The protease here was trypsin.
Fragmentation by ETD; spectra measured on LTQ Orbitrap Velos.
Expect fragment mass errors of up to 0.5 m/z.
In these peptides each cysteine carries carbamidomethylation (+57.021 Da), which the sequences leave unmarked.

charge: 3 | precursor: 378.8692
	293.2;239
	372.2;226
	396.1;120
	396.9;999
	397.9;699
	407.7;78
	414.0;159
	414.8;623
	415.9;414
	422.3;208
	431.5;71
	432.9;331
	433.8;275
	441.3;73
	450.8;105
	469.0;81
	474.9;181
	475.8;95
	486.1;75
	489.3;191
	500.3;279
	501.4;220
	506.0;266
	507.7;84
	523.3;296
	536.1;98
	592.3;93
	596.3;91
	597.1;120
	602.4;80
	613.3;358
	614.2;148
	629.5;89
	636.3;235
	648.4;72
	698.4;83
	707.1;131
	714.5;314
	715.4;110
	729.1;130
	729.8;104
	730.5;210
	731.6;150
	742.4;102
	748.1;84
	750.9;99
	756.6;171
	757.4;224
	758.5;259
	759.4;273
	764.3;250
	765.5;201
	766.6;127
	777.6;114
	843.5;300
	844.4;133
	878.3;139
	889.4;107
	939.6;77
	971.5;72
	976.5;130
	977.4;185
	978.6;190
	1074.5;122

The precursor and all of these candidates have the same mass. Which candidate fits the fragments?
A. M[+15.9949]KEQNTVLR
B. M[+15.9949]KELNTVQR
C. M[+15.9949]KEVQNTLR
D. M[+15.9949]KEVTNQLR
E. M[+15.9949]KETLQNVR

Selected: E, M[+15.9949]KETLQNVR.

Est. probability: 0.99
Annotated peaks:
- 613.3: z5
- 714.5: z6
- 843.5: z7
- 523.3: c4
- 500.3: z4
- 764.3: c6
- 293.2: c2
- 636.3: c5
- 372.2: z3
- 422.3: c3 or z7^2
- 489.3: c8^2
- 977.4: c8
- 971.5: z8